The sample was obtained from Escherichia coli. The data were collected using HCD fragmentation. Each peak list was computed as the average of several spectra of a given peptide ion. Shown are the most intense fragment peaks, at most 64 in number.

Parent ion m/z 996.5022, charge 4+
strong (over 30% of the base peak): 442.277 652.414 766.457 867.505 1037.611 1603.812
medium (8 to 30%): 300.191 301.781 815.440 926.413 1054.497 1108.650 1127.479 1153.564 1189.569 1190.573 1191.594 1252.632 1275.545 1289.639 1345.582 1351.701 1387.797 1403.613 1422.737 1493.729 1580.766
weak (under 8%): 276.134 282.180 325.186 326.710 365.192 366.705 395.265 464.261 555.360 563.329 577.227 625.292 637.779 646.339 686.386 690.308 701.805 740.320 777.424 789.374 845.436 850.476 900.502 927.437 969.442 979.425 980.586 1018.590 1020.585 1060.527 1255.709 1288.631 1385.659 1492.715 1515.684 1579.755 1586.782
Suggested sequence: AYGGYVGQAGEILHGKASSIEHDGQAMFAGLTNPLPVAR - 0.90
Modifications: none; Monoisotopic mass: 3981.9796 Da; Share of listed intensity explained: 42%; Cleavages seen: 10 of 38
Identified fragments: y6 at 652.414, y8 at 867.505, y7 at 766.457, y4 at 442.277, y10 at 1037.611, y23(2+) at 1191.594, b24-18(2+) at 1190.573, y11 at 1108.650, y12 at 1255.709, y20-17(2+) at 1060.527, int FAG at 276.134, y9 at 980.586, y5 at 555.360, y10-17 at 1020.585, int NPL at 325.186, y6(2+) at 326.710, y8-17 at 850.476